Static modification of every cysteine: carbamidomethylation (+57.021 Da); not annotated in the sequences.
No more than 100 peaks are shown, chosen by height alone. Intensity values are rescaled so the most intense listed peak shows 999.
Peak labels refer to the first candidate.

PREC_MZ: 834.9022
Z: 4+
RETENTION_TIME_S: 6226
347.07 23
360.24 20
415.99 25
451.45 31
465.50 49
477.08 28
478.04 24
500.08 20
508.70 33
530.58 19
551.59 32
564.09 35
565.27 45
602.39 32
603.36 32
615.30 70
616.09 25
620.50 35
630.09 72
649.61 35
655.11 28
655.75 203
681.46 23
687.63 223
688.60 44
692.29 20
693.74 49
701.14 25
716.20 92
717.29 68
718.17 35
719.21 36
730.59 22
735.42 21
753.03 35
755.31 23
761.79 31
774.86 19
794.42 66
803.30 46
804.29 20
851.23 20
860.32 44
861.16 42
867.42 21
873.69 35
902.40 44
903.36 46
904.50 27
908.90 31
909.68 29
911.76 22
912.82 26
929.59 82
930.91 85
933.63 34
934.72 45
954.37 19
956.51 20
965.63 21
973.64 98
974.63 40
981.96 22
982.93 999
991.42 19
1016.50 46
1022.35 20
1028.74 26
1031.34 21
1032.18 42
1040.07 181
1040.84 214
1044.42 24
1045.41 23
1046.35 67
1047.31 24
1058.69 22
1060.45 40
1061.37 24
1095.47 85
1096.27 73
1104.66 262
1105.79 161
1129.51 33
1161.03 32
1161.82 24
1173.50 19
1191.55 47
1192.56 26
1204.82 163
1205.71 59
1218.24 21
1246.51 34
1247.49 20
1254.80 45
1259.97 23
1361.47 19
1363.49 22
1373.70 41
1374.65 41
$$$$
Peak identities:
m/z 347.07: y3+
m/z 615.30: y5+
m/z 716.20: y6+
m/z 902.40: y7+
m/z 1060.45: y9+
m/z 1246.51: y10+
m/z 655.75: y16+++
m/z 1040.07: y17++
m/z 1104.66: y18++
m/z 1161.03: y19++
m/z 1204.82: y20++
m/z 620.50: b5+
m/z 929.59: b8+
m/z 1016.50: b9+
m/z 1373.70: b12+
m/z 687.63: b12++
m/z 930.91: b16++
m/z 1095.47: y18-H2O++
m/z 602.39: b5-H2O+
m/z 973.64: y8+ or y16-H2O++
m/z 1061.37: y9+ M+1
m/z 1247.49: y10+ M+1
m/z 1374.65: b12+ M+1
Matches:
- LSKKYPIVSIEDPFDQDDWSAWTHMKAE, firm, 99%
Modifications: none; Precursor error: -0.4 ppm; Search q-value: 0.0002; Source protein: Enolase 1-1 (eno101, P40370); Location: 285-312; Neutral mass: 3335.580 Da; Order taken from the database: L1-Y5, P6-V8, P13-Q16, S20-A21, H24-M25, K26-E28

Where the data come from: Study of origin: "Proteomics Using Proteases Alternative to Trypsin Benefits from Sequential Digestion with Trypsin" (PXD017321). The biological material was derived from Schizosaccharomyces pombe OY26. Instrument: LTQ Orbitrap Elite, CID. Fragment masses are of low resolution, good to about 0.5 m/z.